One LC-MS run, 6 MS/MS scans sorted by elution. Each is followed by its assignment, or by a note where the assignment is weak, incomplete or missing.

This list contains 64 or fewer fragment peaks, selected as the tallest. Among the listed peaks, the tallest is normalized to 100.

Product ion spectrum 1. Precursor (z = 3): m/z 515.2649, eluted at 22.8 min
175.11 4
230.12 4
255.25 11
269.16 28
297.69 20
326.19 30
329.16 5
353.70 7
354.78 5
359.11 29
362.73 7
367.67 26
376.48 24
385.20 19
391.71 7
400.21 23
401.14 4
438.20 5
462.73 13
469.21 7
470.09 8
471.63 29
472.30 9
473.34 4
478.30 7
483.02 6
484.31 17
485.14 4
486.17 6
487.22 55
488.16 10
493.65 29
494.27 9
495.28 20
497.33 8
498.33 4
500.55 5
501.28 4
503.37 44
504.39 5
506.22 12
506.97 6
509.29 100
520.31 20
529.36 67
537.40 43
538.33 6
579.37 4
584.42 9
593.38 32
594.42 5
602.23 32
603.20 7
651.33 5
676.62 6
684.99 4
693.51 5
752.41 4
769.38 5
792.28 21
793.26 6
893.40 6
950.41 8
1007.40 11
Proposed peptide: [+229.1629]-VAHGGTW[+3.9949]DQPSR, probability 0.90
Elemental formula: C63[13C]4H103N20[15N]O21
Cleavages seen: 10 of 11
Source protein: Aldehyde dehydrogenase, dimeric NADP-preferring (Aldh3a1, P47739)
Organism: Mus musculus
Peak identities:
175.11 4 y1
230.12 4 ?
255.25 11 ?
269.16 28 b3^2+
297.69 20 b4^2+
326.19 30 b5^2+
329.16 5 b1
353.70 7 ?
354.78 5 ?
359.11 29 y3
362.73 7 ?
367.67 26 b6-H2O^2+
376.48 24 ?
385.20 19 ?
391.71 7 ?
400.21 23 b2
401.14 4 b2 isotope
438.20 5 y7-H2O^2+
462.73 13 b7-H2O^2+
469.21 7 y4-H2O
470.09 8 ?
471.63 29 b7^2+
472.30 9 ?
473.34 4 ?
478.30 7 ?
483.02 6 ?
484.31 17 ?
485.14 4 ?
486.17 6 ?
487.22 55 y4
488.16 10 y4 isotope
493.65 29 ?
494.27 9 ?
495.28 20 y9-H2O^2+
497.33 8 ?
498.33 4 ?
500.55 5 ?
501.28 4 ?
503.37 44 ?
504.39 5 ?
506.22 12 ?
506.97 6 ?
509.29 100 ?
520.31 20 b8-H2O^2+
529.36 67 b8^2+
537.40 43 b3
538.33 6 b3 isotope
579.37 4 ?
584.42 9 b9-H2O^2+
593.38 32 b9^2+
594.42 5 ?
602.23 32 y5
603.20 7 y5 isotope
651.33 5 b5
676.62 6 ?
684.99 4 ?
693.51 5 ?
752.41 4 b6
769.38 5 ?
792.28 21 y6
793.26 6 y6 isotope
893.40 6 y7
950.41 8 y8
1007.40 11 y9

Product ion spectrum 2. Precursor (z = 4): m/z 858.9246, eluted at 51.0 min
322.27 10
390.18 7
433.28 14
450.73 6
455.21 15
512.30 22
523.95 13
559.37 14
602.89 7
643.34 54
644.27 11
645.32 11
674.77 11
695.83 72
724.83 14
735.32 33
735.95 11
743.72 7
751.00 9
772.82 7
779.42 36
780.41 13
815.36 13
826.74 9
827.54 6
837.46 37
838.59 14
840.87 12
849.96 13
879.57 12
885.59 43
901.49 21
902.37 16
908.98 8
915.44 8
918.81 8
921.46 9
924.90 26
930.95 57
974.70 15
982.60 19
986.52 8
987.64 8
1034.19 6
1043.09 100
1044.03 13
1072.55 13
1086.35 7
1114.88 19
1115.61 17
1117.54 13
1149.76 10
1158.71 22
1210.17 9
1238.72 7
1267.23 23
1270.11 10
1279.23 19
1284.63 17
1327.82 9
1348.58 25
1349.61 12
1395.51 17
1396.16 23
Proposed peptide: [+229.1629]-GPAGPP[+15.9949]GPP[+15.9949]GASGSP[+15.9949]GLQGM[+15.9949]P[+15.9949]GERGGP[+15.9949]GSP[+15.9949]GPK[+229.1629], probability 0.60
Peak identities:
322.27 10 y4^2+
390.18 7 b7^2+
433.28 14 ?
450.73 6 y7^2+
455.21 15 b3
512.30 22 b4
523.95 13 ?
559.37 14 b11^2+
602.89 7 b12^2+
643.34 54 y4
644.27 11 y4 isotope
645.32 11 ?
674.77 11 ?
695.83 72 y19^3+
724.83 14 y20^3+
735.32 33 y13^2+
735.95 11 ?
743.72 7 y21^3+
751.00 9 b16-H2O^2+
772.82 7 y22^3+
779.42 36 b7
780.41 13 b7 isotope
815.36 13 y24^3+
826.74 9 ?
827.54 6 ?
837.46 37 y15^2+
838.59 14 ?
840.87 12 ?
849.96 13 ?
879.57 12 ?
885.59 43 y26^3+
901.49 21 y16^2+
902.37 16 ?
908.98 8 b19^2+
915.44 8 ?
918.81 8 ?
921.46 9 ?
924.90 26 ?
930.95 57 ?
974.70 15 y29^3+
982.60 19 b20^2+
986.52 8 y18^2+
987.64 8 ?
1034.19 6 y19-H2O^2+
1043.09 100 y19^2+
1044.03 13 ?
1072.55 13 ?
1086.35 7 y20^2+
1114.88 19 y21^2+
1115.61 17 ?
1117.54 13 b11
1149.76 10 ?
1158.71 22 y22^2+
1210.17 9 b24^2+
1238.72 7 b25^2+
1267.23 23 b26^2+
1270.11 10 y25-H2O^2+
1279.23 19 y25^2+
1284.63 17 ?
1327.82 9 y26^2+
1348.58 25 b14
1349.61 12 b14 isotope
1395.51 17 b29^2+
1396.16 23 ?

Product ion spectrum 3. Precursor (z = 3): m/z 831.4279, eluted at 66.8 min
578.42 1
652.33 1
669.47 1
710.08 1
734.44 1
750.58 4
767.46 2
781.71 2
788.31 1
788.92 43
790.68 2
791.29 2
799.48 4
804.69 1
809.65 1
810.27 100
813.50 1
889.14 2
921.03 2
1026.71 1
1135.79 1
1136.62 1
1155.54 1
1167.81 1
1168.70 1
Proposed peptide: [+229.1629]-M[+15.9949]QFPM[+15.9949]EVAAAP[+15.9949]GRP[+15.9949]GP[+15.9949]P[+15.9949]GK[+229.1629], probability 0.25; alternatively [+229.1629]-M[+15.9949]QFP[+15.9949]MEVAAAP[+15.9949]GRP[+15.9949]GP[+15.9949]P[+15.9949]GK[+229.1629], probability 0.10
The doubt is over which residue is modified.
Peak identities (first sequence):
578.42 1 ?
652.33 1 ?
669.47 1 ?
710.08 1 ?
734.44 1 ?
750.58 4 ?
767.46 2 ?
781.71 2 ?
788.31 1 ?
788.92 43 ?
790.68 2 ?
791.29 2 ?
799.48 4 ?
804.69 1 ?
809.65 1 ?
810.27 100 ?
813.50 1 ?
889.14 2 b14^2+
921.03 2 y16^2+
1026.71 1 ?
1135.79 1 ?
1136.62 1 ?
1155.54 1 ?
1167.81 1 ?
1168.70 1 ?

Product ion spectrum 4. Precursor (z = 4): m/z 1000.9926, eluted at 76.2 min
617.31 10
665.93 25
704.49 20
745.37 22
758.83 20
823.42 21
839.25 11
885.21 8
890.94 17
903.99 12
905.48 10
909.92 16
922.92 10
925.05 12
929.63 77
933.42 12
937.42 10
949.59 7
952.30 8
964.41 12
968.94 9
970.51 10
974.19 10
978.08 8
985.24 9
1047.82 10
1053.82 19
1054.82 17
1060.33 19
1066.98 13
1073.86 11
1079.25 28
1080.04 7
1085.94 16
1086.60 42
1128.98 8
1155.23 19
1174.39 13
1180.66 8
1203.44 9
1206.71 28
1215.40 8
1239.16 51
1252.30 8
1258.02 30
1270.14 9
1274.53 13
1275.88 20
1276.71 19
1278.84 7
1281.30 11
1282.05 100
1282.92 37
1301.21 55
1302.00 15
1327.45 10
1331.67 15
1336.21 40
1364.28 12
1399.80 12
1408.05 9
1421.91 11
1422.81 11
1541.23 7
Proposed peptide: [+229.1629]-GPPGPMGPP[+15.9949]GLAGP[+15.9949]PGESGREGSP[+15.9949]GAEGSP[+15.9949]GRDGAP[+15.9949]GAK[+229.1629], probability 0.30
Peak identities:
617.31 10 y4
665.93 25 y12^2+
704.49 20 ?
745.37 22 y6
758.83 20 ?
823.42 21 b7
839.25 11 ?
885.21 8 ?
890.94 17 y26^3+
903.99 12 ?
905.48 10 ?
909.92 16 y27^3+
922.92 10 y18^2+
925.05 12 ?
929.63 77 ?
933.42 12 ?
937.42 10 ?
949.59 7 ?
952.30 8 ?
964.41 12 ?
968.94 9 ?
970.51 10 ?
974.19 10 ?
978.08 8 ?
985.24 9 ?
1047.82 10 ?
1053.82 19 ?
1054.82 17 ?
1060.33 19 ?
1066.98 13 ?
1073.86 11 ?
1079.25 28 b21^2+ or y33^3+
1080.04 7 ?
1085.94 16 ?
1086.60 42 b33^3+
1128.98 8 ?
1155.23 19 ?
1174.39 13 y36^3+
1180.66 8 ?
1203.44 9 ?
1206.71 28 ?
1215.40 8 ?
1239.16 51 y38^3+
1252.30 8 ?
1258.02 30 ?
1270.14 9 ?
1274.53 13 b12
1275.88 20 ?
1276.71 19 ?
1278.84 7 ?
1281.30 11 ?
1282.05 100 ?
1282.92 37 ?
1301.21 55 ?
1302.00 15 ?
1327.45 10 ?
1331.67 15 b13
1336.21 40 ?
1364.28 12 y27^2+
1399.80 12 ?
1408.05 9 b29^2+
1421.91 11 ?
1422.81 11 ?
1541.23 7 y31^2+

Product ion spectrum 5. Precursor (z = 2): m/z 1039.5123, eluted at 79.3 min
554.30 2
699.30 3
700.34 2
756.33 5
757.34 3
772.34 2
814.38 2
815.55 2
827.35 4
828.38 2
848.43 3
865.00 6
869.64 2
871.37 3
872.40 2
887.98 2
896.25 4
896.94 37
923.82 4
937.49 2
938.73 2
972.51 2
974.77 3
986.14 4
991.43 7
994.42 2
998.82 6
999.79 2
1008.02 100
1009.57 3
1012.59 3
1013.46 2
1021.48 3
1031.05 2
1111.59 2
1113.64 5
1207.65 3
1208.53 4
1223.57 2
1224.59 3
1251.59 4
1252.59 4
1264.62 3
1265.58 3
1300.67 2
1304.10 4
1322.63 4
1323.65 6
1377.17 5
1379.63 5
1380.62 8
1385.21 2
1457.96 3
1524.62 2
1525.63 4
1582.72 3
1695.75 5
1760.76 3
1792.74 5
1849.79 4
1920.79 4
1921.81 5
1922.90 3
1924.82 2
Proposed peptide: [+229.1629]-GPP[+15.9949]GP[+15.9949]M[+15.9949]GPP[+15.9949]GLAGPPGESGR, probability 0.35
Peak identities:
554.30 2 b4
699.30 3 y7
700.34 2 ?
756.33 5 y8
757.34 3 ?
772.34 2 ?
814.38 2 b6
815.55 2 ?
827.35 4 y9
828.38 2 y9 isotope
848.43 3 ?
865.00 6 ?
869.64 2 ?
871.37 3 b7
872.40 2 ?
887.98 2 ?
896.25 4 ?
896.94 37 ?
923.82 4 ?
937.49 2 ?
938.73 2 ?
972.51 2 ?
974.77 3 ?
986.14 4 ?
991.43 7 ?
994.42 2 ?
998.82 6 ?
999.79 2 ?
1008.02 100 ?
1009.57 3 ?
1012.59 3 ?
1013.46 2 ?
1021.48 3 ?
1031.05 2 ?
1111.59 2 ?
1113.64 5 ?
1207.65 3 y13
1208.53 4 ?
1223.57 2 a11
1224.59 3 ?
1251.59 4 b11
1252.59 4 ?
1264.62 3 y14
1265.58 3 ?
1300.67 2 ?
1304.10 4 ?
1322.63 4 b12
1323.65 6 ?
1377.17 5 ?
1379.63 5 b13
1380.62 8 ?
1385.21 2 ?
1457.96 3 ?
1524.62 2 y16
1525.63 4 ?
1582.72 3 ?
1695.75 5 ?
1760.76 3 ?
1792.74 5 ?
1849.79 4 ?
1920.79 4 ?
1921.81 5 ?
1922.90 3 ?
1924.82 2 ?

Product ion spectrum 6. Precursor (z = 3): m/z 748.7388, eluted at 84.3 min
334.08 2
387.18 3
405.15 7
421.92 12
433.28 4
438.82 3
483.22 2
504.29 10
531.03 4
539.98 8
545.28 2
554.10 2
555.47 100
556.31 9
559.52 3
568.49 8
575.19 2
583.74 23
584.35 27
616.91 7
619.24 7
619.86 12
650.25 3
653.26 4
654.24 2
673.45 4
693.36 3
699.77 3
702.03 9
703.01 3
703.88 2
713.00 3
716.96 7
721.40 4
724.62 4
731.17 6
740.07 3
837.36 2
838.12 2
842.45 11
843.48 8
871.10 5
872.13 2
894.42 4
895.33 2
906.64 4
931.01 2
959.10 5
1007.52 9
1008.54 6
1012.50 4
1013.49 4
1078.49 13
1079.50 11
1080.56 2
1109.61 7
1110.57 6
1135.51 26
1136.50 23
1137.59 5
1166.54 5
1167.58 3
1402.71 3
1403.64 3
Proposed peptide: [+229.1629]-VGPP[+15.9949]GP[+15.9949]AGAP[+15.9949]GPAGPAGEPGK[+229.1629], probability 0.25; alternatively [+229.1629]-VGP[+15.9949]P[+15.9949]GPAGAP[+15.9949]GPAGPAGEPGK[+229.1629], probability 0.05
The doubt is over which residue is modified.
Peak identities (first sequence):
334.08 2 ?
387.18 3 ?
405.15 7 ?
421.92 12 ?
433.28 4 y2
438.82 3 ?
483.22 2 b3
504.29 10 ?
531.03 4 ?
539.98 8 b10^2+
545.28 2 ?
554.10 2 ?
555.47 100 y10^2+
556.31 9 ?
559.52 3 ?
568.49 8 b11^2+
575.19 2 ?
583.74 23 y11^2+
584.35 27 ?
616.91 7 b12^2+
619.24 7 ?
619.86 12 ?
650.25 3 ?
653.26 4 b5
654.24 2 ?
673.45 4 ?
693.36 3 ?
699.77 3 ?
702.03 9 ?
703.01 3 ?
703.88 2 ?
713.00 3 ?
716.96 7 ?
721.40 4 ?
724.62 4 ?
731.17 6 ?
740.07 3 y15^2+
837.36 2 b7
838.12 2 ?
842.45 11 ?
843.48 8 ?
871.10 5 ?
872.13 2 ?
894.42 4 b8
895.33 2 b8 isotope
906.64 4 b19^2+
931.01 2 ?
959.10 5 ?
1007.52 9 ?
1008.54 6 ?
1012.50 4 y9
1013.49 4 ?
1078.49 13 b10
1079.50 11 b10 isotope
1080.56 2 ?
1109.61 7 y10
1110.57 6 y10 isotope
1135.51 26 b11
1136.50 23 b11 isotope
1137.59 5 ?
1166.54 5 y11
1167.58 3 y11 isotope
1402.71 3 ?
1403.64 3 ?

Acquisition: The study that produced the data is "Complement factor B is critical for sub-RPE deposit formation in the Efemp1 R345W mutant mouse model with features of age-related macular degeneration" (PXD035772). organism=Mus musculus. The study tests whether alternative complement pathway factor B (Cfb) is needed for sub-RPE deposit formation in Efemp1 R345W knock-in mice, a model with features of age-related macular degeneration. Eye proteomes from aged mice of different genotypes were compared by TMT11 multiplexed quantitative proteomics. All runs are fractions of one pooled labelled sample. Enzyme: trypsin. Measured on Orbitrap Fusion Lumos (CID). Expect fragment mass errors of up to 0.5 m/z.